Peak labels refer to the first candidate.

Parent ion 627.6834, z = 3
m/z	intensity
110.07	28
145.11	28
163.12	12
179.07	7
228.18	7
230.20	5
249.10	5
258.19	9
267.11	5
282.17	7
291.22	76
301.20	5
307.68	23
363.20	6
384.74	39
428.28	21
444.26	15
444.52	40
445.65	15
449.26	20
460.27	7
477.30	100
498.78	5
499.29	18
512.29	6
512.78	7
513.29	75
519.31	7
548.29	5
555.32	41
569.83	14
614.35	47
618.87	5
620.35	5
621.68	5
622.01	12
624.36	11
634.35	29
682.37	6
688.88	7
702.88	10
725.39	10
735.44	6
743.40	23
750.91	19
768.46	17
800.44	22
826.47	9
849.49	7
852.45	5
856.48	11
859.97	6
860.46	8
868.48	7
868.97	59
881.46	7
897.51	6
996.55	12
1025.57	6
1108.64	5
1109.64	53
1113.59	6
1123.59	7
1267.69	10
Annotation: 110.07 [H immonium], 249.10 [int. EH-H2O], 267.11 [int. EH], 282.17 [b1], 291.22 [y1], 307.68 [y3++], 363.20 [y4-H2O++], 384.74 [b4++], 449.26 [b5++], 460.27 [y2-NH3], 477.30 [y2], 513.29 [b6++], 548.29 [y7-H2O++], 569.83 [b7++], 614.35 [y3], 621.68 [parent-H2O+++], 622.01 [parent-NH3+++], 634.35 [b8++], 702.88 [b9++], 725.39 [y4-H2O], 743.40 [y4], 750.91 [y9++], 768.46 [b4], 800.44 [y10++], 856.48 [y5], 897.51 [b5], 1025.57 [b6], 1113.59 [y7], 1267.69 [b8]
Hits:
  (+144.10)-HVK(+144.10)DEQIEHWK(+144.10) (very strong)
PTMs: an iTRAQ 4-plex tag on the N-terminus, an iTRAQ 4-plex tag on K3 and an iTRAQ 4-plex tag on K11
Formula: C77[13C]9H133N22[15N]3O22
Mass error: +0.7 ppm
Cleavages seen: 9 of 10
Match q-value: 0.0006
Organism: Homo sapiens

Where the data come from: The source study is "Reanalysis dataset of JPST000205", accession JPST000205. Organism of origin: Homo sapiens. Conditions of this sample: strain: HCT116; material: cells; health: colorectal cancer; itraq mix: metastatic clone (116, 117) vs non-metastatic parent clone (114, 115). enzyme=trypsin. Mass spectrometer: LTQ Orbitrap Velos.